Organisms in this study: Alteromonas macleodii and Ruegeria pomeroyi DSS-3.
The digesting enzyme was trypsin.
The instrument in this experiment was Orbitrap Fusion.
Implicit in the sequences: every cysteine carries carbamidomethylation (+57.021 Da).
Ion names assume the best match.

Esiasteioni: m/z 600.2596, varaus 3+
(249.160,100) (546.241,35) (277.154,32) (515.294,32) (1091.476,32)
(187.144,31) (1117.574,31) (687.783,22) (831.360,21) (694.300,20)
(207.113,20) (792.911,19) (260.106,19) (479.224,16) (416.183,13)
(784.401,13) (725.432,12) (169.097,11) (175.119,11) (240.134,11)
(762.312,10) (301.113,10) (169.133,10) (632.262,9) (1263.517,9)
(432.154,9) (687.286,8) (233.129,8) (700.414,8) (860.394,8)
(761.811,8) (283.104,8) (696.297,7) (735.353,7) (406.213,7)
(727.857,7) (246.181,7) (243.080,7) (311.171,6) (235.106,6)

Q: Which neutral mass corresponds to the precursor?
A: In daltons, 1797.757, from (m/z − 1.00728) × 3.

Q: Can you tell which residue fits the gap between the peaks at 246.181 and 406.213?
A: The residue mass of cysteine (C) with carbamidomethylation is 160.031, which matches the gap of 160.032.

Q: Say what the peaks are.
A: y2 246.181, y3 406.213, y5 694.300, y6 831.360, y6^2 416.183, y8 1091.476, y8^2 546.241, y10 1263.517, y10^2 632.262, y11^2 696.297, y12^2 761.811, b2 277.154, y11-H2O^2 687.286, y11-NH3^2 687.783, a2 249.160, internal MQ 260.106, internal QGD 301.113, internal MQGD 432.154, y12^2+i 762.312

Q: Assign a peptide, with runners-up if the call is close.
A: YLMQGDPYHCQCVK
Estimated probability: 99%

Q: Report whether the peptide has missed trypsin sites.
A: No, none.

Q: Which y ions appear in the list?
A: y2, y3, y5, y6, y8, y10, y11 and y12.